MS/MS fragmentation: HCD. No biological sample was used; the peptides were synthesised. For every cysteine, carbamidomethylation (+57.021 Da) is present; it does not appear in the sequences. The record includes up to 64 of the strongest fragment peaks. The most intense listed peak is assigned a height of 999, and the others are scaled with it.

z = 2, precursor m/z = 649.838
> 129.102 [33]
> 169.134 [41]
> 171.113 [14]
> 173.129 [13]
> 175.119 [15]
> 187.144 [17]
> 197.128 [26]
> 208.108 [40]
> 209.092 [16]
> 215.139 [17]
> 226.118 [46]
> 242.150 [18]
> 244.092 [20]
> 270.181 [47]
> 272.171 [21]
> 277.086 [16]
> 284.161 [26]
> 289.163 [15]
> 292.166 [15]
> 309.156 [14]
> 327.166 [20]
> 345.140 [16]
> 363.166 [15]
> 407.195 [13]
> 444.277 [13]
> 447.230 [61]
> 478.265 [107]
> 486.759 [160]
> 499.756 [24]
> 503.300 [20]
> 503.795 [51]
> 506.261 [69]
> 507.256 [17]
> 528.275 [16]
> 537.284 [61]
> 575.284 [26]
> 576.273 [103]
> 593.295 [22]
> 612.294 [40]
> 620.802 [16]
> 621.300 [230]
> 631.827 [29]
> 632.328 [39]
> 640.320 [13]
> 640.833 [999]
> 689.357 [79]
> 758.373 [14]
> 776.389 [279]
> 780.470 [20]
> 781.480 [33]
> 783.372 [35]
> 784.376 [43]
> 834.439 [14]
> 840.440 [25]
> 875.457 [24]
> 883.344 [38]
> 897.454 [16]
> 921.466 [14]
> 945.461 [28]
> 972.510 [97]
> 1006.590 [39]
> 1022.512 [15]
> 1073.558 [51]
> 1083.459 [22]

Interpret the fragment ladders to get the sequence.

In neutral form, the 2+ precursor at m/z 649.838 has a mass of 1297.661 Da.

The y-ion series, read from the C-terminus, with a start of 19.018 (water plus a proton):
y1 175.119: +156.101 = R
y2 289.163: +114.044 = N
y4 447.230: +158.067 = maybe A + S, or G + T; order not shown
y5 576.273: +129.043 = E
y6 689.357: +113.084 = L/I
y7 776.389: +87.032 = S
y8 875.457: +99.068 = V
y9 972.510: +97.053 = P
y10 1073.558: +101.048 = T
Taking the last y ion from MH+ leaves 225.11 = maybe P + Q; order not shown

Stepping through the b ions from the N-terminus, beginning from a proton (1.007):
b2 226.118: +225.111 = maybe P + Q; order not shown
b3 327.166: +101.048 = T

Reading, N- to C-terminus: (225.111 Da)TPVSLE(158.067 Da)NR (unresolved stretches are given as masses). Leu and Ile weigh the same, so both are written L.

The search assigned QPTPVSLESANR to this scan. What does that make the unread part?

QP accounts for the 225.111 gap (calc. 225.111).
SA accounts for the 158.067 gap (calc. 158.069).
The peptide's calculated mass is 1297.663 Da.

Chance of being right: 0.99
Fragment ions: {"PV-CO internal": 169.134, "y1": 175.119, "PV internal": 197.128, "b2-H2O": 208.108, "b2-NH3": 209.092, "b2": 226.118, "PVS internal": 284.161, "y2": 289.163, "b3-H2O": 309.156, "b3": 327.166, "b4-NH3": 407.195, "y4": 447.230, "y9++": 486.759, "b5-NH3": 506.261, "y10-H2O++": 528.275, "y10++": 537.284, "y5": 576.273, "b6-NH3": 593.295, "precursor-H2O++": 640.833, "y6": 689.357, "y7-H2O": 758.373, "y7": 776.389, "b8-H2O": 834.439, "y8": 875.457, "b9-H2O": 921.466, "y9": 972.510, "y10": 1073.558}